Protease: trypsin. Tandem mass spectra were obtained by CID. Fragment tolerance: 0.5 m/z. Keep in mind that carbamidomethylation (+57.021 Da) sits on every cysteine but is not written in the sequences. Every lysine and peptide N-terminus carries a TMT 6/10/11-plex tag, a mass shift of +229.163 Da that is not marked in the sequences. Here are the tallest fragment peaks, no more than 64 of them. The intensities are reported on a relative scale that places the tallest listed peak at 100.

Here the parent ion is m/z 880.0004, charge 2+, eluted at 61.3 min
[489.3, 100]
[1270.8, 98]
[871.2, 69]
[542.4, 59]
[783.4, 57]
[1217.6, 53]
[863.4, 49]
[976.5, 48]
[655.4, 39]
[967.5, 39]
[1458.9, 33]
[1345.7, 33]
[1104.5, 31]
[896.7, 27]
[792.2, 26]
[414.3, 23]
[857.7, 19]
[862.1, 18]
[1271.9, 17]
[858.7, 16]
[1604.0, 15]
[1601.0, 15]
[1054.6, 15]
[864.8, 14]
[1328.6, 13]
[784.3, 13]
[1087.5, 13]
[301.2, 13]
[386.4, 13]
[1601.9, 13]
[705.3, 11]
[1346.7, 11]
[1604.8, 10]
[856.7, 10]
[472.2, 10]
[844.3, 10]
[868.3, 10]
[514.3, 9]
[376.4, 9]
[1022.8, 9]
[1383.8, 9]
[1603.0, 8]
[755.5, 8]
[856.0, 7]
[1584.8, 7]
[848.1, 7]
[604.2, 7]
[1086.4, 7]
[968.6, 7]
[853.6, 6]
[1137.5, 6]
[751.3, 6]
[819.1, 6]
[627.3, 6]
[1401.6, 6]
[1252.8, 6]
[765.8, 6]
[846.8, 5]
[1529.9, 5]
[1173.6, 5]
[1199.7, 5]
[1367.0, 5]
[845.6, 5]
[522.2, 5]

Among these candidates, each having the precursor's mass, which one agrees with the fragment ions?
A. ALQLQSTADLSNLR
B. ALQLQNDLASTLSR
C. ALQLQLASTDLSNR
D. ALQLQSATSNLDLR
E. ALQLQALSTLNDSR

C

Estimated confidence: very strong
Annotated peaks:
y4	489.3
y5	604.2
y6	705.3
y7	792.2
y8	863.4
y9	976.5
y10	1104.5
y11	1217.6
y12	1345.7
y13	1458.9
b1	301.2
b2	414.3
b3	542.4
b4	655.4
b5	783.4
b6	896.7
b7	967.5
b8	1054.6
b10	1270.8
b11	1383.8
b13	1584.8
y4-NH3	472.2
y10-H2O	1086.4
y10-NH3	1087.5
y11-H2O	1199.7
y12-NH3	1328.6
a2	386.4
a3	514.3
a4	627.3
a5	755.5
precursor-H2O^2	871.2
b5+i	784.3
b7+i	968.6
b10+i	1271.9
y12+i	1346.7